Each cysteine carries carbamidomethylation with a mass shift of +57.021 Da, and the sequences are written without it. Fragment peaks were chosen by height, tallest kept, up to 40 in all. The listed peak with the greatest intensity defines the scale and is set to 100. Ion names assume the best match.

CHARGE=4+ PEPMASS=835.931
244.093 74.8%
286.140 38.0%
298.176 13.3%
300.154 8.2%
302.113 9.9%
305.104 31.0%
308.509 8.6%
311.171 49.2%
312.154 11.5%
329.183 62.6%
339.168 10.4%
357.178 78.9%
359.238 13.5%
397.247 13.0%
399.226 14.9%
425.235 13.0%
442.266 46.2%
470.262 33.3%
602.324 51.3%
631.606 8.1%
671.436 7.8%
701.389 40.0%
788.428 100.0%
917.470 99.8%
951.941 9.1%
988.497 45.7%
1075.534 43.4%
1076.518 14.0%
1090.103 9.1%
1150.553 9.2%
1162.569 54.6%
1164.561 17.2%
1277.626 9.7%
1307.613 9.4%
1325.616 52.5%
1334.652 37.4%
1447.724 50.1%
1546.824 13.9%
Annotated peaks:
  359.238 y3
  602.324 y5
  701.389 y6
  788.428 y7
  917.470 y8
  988.497 y9
  1075.534 y10
  1162.569 y11
  1325.616 y12
  244.093 b3
  357.178 b4
  470.262 b5
  1307.613 y12-H2O
  339.168 b4-H2O
  329.183 a4
  442.266 a5
  286.140 internal DGL
  298.176 internal PTV
  397.247 internal PTVV
  399.226 internal DGLL
Interpretation: ADGLLPTVVVDEHDTALGLVYSSAESVNEALR - 0.90
Formula: C145H234N38O52
Theoretical neutral mass: 3339.6834 Da
Intensity explained: 74%
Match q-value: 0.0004
Source protein: Histidine biosynthesis trifunctional protein (SMACR_02870, A0A8S8ZWA6)
Species: Sordaria macrospora
Precursor neutral mass: 3339.695 Da
Residues the ladder does not order: A1-G3, P6-V20, N28-E29, A30-R32

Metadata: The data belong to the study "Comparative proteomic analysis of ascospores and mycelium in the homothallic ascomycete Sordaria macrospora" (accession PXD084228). Taxonomy: Sordaria macrospora. The sample: genotype: wild type; medium: SWG medium. Proteins were subjected to digestion with trypsin. Instrument = Q Exactive HF; fragmentation = HCD.